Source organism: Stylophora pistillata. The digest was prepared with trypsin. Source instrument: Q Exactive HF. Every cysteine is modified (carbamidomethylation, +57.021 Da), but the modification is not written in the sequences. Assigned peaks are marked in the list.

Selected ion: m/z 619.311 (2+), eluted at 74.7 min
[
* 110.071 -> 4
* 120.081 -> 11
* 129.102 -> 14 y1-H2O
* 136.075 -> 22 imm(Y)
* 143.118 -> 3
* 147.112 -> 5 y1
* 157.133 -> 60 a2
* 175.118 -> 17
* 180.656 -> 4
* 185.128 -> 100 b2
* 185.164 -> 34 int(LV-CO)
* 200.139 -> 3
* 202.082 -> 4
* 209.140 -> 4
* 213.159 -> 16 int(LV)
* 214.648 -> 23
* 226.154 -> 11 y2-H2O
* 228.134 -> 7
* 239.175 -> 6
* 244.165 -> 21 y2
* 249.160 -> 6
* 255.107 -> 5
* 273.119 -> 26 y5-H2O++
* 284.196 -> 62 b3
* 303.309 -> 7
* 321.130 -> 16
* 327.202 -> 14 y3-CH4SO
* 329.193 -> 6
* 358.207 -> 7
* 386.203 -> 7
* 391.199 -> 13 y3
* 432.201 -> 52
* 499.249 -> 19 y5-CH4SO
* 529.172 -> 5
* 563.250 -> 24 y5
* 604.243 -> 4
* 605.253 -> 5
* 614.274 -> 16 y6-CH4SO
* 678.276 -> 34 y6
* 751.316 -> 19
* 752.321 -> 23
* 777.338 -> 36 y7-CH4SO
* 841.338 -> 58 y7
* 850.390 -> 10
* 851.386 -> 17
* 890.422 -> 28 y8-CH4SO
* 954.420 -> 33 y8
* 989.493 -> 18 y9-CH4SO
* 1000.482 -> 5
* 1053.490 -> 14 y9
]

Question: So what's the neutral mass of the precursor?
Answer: Neutral mass = 2 × (m/z − 1.00728) = 1236.607 Da.

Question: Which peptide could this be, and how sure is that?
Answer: ALVLYDGDM(ox)PK
Probability correct: 99%
Runners-up: none found

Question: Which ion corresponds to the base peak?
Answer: That's b2 at m/z 185.128, in other words the first 2 residues (AL), charge 1+.

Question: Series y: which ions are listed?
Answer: y1, y2, y3, y5, y6, y7, y8 and y9.

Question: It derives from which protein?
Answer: Putative serine/threonine-protein kinase (AWC38_SpisGene21655, A0A2B4RCV4), residues 744 to 754; number of other genes with the same peptide: 1.